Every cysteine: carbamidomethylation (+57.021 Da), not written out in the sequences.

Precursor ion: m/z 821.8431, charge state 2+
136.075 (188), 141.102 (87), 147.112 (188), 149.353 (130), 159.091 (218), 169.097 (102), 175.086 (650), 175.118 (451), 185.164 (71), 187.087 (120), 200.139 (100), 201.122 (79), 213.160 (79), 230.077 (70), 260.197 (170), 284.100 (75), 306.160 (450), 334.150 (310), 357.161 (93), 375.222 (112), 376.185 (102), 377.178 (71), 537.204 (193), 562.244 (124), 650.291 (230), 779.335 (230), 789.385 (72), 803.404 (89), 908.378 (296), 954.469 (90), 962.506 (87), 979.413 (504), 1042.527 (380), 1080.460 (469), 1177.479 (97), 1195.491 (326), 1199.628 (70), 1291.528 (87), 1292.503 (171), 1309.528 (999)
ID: FWNDTAEELCSDR [very high]
Mass error: -0.8 ppm
Bonds covered: 10 of 12
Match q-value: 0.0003
Matched peaks: {"y1 +R": 175.118, "y3 +SD": 377.178, "y4 +C": 537.204, "y5 +L": 650.291, "y6 +E": 779.335, "y7 +E": 908.378, "y8 +A": 979.413, "y9 +T": 1080.460, "y10 +D": 1195.491, "y11 +N": 1309.528, "b2 +FW": 334.150, "y10-H2O": 1177.479, "y11-H2O": 1291.528, "y11-NH3": 1292.503, "a2": 306.160, "int(ND)": 230.077, "Imm-W": 159.091}

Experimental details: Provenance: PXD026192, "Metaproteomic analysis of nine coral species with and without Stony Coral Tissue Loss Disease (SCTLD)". Recorded for this sample: organism: Dichocoenia stokesii; material: coral nubbin (tissue with skeleton). The protein sample was treated with trypsin for digestion. MS instrument: Orbitrap Fusion Lumos.